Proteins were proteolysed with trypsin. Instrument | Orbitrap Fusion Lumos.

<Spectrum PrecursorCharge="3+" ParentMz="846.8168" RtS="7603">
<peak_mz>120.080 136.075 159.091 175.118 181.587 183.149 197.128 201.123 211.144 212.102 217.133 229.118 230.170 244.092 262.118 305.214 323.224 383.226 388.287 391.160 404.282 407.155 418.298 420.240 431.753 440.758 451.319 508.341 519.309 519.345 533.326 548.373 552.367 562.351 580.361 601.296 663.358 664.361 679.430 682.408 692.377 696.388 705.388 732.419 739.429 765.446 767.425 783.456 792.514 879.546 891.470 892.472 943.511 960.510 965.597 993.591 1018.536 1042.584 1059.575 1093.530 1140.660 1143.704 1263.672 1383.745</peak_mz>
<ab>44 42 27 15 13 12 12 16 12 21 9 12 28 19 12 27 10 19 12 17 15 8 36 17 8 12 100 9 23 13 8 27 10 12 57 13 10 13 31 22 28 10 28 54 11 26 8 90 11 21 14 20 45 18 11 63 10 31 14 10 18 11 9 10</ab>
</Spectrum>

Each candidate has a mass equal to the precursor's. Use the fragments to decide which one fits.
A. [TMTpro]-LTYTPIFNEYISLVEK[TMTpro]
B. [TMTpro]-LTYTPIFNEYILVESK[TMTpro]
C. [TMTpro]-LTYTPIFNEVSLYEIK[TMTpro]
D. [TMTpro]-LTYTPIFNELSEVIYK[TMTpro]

Option: A; peptide: [TMTpro]-LTYTPIFNEYISLVEK[TMTpro].

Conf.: 99%
Explained peaks:
  120.080 imm(F)
  136.075 imm(Y)
  183.149 internal PI-CO
  201.123 internal IS
  211.144 internal PI
  229.118 internal VE
  244.092 internal NE
  262.118 internal FN
  305.214 intact tag
  391.160 internal FNE
  407.155 internal NEY
  418.298 b(1)
  451.319 y(1)
  519.345 b(2)
  562.351 y(2)-H2O
  580.361 y(2)
  601.296 internal PIFNE
  679.430 y(3)
  682.408 b(3)
  765.446 b(4)-H2O
  783.456 b(4)
  792.514 y(4)
  879.546 y(5)
  965.597 a(6)
  993.591 b(6)
  1140.660 b(7)
  1383.745 b(9)